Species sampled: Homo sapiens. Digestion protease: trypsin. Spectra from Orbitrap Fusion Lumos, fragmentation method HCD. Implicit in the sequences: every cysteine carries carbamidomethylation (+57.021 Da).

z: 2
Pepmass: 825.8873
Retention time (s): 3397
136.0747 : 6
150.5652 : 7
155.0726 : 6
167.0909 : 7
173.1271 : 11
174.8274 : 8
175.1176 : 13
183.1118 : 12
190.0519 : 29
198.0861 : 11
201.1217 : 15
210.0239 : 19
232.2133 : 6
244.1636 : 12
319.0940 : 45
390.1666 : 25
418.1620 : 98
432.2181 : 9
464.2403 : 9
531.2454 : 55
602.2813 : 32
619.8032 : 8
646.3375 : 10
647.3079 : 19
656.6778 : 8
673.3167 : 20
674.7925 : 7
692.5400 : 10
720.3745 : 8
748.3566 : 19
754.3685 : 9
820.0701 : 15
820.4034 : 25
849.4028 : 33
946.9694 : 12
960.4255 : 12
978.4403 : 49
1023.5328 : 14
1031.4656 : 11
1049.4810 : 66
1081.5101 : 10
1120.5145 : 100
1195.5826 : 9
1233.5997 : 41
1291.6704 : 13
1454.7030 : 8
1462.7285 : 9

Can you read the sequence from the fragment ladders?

Taking the precursor at m/z 825.8873 with its charge of 2+, we get a neutral mass of 1649.760 Da.

y series, read from the C-terminus, starting from water plus a proton (19.018):
y1 175.1176: +156.0998 = R
y3 432.2181: +257.1005 = a gap that may be A + W, or C(+57.02) + P, or E + Q (this step gives no order)
y5 647.3079: +215.0898 = a gap that may be N + T, or Q + S (this step gives no order)
y6 748.3566: +101.0487 = T
y7 849.4028: +101.0462 = T
y8 978.4403: +129.0375 = E
y9 1049.4810: +71.0407 = A
y10 1120.5145: +71.0335 = A
y11 1233.5997: +113.0852 = L/I
From the final y ion to the whole peptide (MH+): 417.17 = an open gap

b fragments, read from the N-terminus, starting with one proton (1.007):
b1 190.0519: +189.0446 = M(+15.99) with the terminal +42.01
b2 319.0940: +129.0421 = E
b3 418.1620: +99.0680 = V
b4 531.2454: +113.0834 = L/I
b5 602.2813: +71.0359 = A
b6 673.3167: +71.0354 = A

The steps fix (+42.01)-M(+15.99)EVLAAETT(215.0898 Da)(257.1005 Da)R, where a mass stands for residues that they leave open. I and L are not distinguished.

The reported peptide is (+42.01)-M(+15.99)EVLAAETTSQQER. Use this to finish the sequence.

SQ accounts for the 215.0898 gap (calc. 215.091).
QE accounts for the 257.1005 gap (calc. 257.101).
The peptide's calculated mass is 1649.757 Da.

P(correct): 99%
Fragment annotation:
y(1): 175.1176
b(1): 190.0519
b(2): 319.0940
a(3): 390.1666
b(3): 418.1620
y(3): 432.2181
b(4): 531.2454
b(5): 602.2813
y(5): 647.3079
b(6): 673.3167
y(6): 748.3566
y(7): 849.4028
y(8)-H2O: 960.4255
y(8): 978.4403
y(9)-H2O: 1031.4656
y(9): 1049.4810
y(10): 1120.5145
y(11): 1233.5997